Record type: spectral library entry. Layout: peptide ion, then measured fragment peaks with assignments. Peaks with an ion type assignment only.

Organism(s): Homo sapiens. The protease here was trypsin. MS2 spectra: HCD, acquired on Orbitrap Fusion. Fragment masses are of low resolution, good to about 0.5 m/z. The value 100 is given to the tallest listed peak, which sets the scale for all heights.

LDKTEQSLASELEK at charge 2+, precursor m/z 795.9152
'147.1': 99 y1
'201.2': 85 a2
'229.1': 64 b2
'395.2': 67 y7^2
'587.3': 53 b5
'605.6': 55 y5
'676.4': 100 y6
'739.4': 94 y13^2
'787.2': 71 p-H2O^2
'876.6': 79 y8
'1133.6': 58 y10
'1234.6': 79 y11
Conf.: almost certain